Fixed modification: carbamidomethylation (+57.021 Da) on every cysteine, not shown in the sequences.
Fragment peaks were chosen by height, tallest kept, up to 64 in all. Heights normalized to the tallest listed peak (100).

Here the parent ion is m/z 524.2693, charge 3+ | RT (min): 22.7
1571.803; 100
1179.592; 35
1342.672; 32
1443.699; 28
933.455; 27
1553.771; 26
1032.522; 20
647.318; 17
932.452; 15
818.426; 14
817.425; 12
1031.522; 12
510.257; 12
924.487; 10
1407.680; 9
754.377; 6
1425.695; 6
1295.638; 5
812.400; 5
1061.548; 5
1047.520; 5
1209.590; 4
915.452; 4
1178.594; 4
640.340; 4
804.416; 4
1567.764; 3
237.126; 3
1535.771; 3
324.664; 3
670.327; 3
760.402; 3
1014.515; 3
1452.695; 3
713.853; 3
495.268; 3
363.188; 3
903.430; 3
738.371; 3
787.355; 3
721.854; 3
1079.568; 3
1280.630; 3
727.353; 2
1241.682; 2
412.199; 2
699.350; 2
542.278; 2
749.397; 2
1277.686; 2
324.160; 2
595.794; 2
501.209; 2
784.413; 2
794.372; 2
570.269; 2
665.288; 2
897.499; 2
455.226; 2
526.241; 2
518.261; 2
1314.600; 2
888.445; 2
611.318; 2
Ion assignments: y5(2+) = 324.160, y3 = 363.188, int HFSE = 501.209, y4 = 510.257, precursor-H2O(3+) = 518.261, y5 = 647.318, y12(2+) = 721.854, b6 = 754.377, y6 = 760.402, b7-NH3 = 794.372, y7 = 817.425, b8 = 924.487, y8 = 932.452, y9 = 1031.522, b9 = 1061.548, y10 = 1178.594, b11 = 1295.638
Match: KTYFVDGLHFSEK
Chance of being right: 99%
Modifications: none; Chemical formula: C74H107N17O21; Monoisotopic mass: 1569.7827 Da; Matched intensity: 22%; Measured neutral mass: 1569.786 Da

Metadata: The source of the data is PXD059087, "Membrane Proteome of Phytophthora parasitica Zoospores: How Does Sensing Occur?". The sample was taken from Phytophthora nicotianae. Sample conditions: material: zoospore flagella membrane fraction; time: zoospore stage; medium: V8 liquid medium, then 2% water agar for 7 days, zoospores released in water; extract: membrane-enriched (Mem-PER), SDS-PAGE gel band in-gel tryptic digest. Digestion enzyme: trypsin. The experiment used timsTOF Pro as its mass spectrometer.